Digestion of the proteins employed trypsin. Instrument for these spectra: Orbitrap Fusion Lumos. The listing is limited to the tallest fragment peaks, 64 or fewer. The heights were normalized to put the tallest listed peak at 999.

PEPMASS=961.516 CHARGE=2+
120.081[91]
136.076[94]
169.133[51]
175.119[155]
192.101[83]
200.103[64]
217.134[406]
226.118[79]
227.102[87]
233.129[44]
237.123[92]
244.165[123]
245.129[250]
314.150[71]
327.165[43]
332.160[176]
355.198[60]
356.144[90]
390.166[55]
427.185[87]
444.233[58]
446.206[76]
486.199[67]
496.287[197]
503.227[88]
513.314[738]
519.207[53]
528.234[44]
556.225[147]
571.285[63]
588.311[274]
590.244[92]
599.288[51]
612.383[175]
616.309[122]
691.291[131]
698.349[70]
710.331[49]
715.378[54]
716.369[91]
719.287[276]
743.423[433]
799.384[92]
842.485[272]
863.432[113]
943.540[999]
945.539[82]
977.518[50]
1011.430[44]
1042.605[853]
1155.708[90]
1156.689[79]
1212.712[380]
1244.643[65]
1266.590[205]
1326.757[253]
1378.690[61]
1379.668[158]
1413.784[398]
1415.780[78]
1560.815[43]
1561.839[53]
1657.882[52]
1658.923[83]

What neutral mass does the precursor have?
(m/z − 1.00728) × 2 = 1921.017 Da.

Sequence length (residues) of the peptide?
17 residues.

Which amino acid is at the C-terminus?
The residue is arginine (R).

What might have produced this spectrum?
{"YTPFSNGLVTVMVPQLR": "very strong"}

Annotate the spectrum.
m/z 120.081: immonium F
m/z 136.076: immonium Y
m/z 175.119: y1
m/z 217.134: PF-CO internal
m/z 226.118: PQ internal
m/z 237.123: a2
m/z 245.129: PF internal
m/z 314.150: PFS-H2O internal
m/z 332.160: PFS internal
m/z 446.206: PFSN internal
m/z 496.287: y4-NH3
m/z 503.227: PFSNG internal
m/z 513.314: y4
m/z 612.383: y5
m/z 616.309: PFSNGL internal
m/z 743.423: y6
m/z 842.485: y7
m/z 943.540: y8
m/z 1042.605: y9
m/z 1212.712: y11
m/z 1326.757: y12
m/z 1413.784: y13